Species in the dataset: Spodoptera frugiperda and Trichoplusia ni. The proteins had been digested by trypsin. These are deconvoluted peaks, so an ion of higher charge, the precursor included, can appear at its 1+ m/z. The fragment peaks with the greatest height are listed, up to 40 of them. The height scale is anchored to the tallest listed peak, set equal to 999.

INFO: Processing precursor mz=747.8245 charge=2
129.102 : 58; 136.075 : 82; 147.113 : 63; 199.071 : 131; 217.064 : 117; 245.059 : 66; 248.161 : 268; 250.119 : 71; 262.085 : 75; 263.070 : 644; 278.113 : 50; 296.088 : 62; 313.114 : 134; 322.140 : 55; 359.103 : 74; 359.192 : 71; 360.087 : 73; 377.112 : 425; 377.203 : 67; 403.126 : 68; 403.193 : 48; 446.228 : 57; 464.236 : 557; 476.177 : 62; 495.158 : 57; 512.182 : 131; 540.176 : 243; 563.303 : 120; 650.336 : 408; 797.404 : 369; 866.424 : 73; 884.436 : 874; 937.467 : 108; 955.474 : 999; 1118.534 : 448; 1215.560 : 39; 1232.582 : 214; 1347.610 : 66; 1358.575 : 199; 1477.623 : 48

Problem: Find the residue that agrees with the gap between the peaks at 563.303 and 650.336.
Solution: The step is 87.033; serine (S) has residue mass 87.032 and matches it.

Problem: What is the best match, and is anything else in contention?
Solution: M(+15.99)DNYASFSVSETK (confidence 99%)

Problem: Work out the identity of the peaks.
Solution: 129.102 is y_1-H2O; 136.075 is imm Y; 147.113 is y_1; 199.071 is b_2-CH4SO; 245.059 is b_2-H2O; 248.161 is y_2; 250.119 is internal NY-CO; 263.070 is b_2; 278.113 is internal NY; 313.114 is b_3-CH4SO; 322.140 is internal YAS; 359.103 is b_3-H2O; 359.192 is y_3-H2O; 360.087 is b_3-NH3; 377.112 is b_3; 377.203 is y_3; 446.228 is y_4-H2O; 464.236 is y_4; 476.177 is b_4-CH4SO; 512.182 is a_4; 540.176 is b_4; 563.303 is y_5; 650.336 is y_6; 797.404 is y_7; 866.424 is y_8-H2O; 884.436 is y_8; 937.467 is y_9-H2O; 955.474 is y_9; 1118.534 is y_10; 1215.560 is y_11-NH3; 1232.582 is y_11; 1347.610 is y_12